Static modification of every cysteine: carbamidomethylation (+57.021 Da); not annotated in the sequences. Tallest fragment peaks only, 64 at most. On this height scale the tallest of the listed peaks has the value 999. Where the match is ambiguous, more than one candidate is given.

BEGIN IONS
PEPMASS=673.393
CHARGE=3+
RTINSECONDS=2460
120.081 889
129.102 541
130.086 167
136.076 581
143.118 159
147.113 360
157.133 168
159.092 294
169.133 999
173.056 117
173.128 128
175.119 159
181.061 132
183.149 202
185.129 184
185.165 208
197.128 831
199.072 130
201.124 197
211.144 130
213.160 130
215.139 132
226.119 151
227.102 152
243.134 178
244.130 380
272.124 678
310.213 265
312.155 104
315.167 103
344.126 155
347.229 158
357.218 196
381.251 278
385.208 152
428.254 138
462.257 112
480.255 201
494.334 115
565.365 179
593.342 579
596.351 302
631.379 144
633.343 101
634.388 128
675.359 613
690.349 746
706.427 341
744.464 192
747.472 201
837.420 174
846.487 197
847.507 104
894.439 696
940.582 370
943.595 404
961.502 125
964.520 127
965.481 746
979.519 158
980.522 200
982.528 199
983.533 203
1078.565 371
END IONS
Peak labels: 129.10 = y1-H2O | 130.09 = y1-NH3 | 147.11 = y1 | 480.26 = b5 | 593.34 = b6 | 631.38 = y6 | 706.43 = b7 | 744.46 = y7 | 940.58 = y9 | 961.50 = b10-H2O | 979.52 = b10
ID: HGTLALIESGVPVIALATQK - fairly confident
Modifications: none
Share of listed intensity explained: 18%
Bonds covered: 8 of 19

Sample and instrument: The protein sample was treated with trypsin for digestion. Spectra from Q Exactive HF, fragmentation method HCD.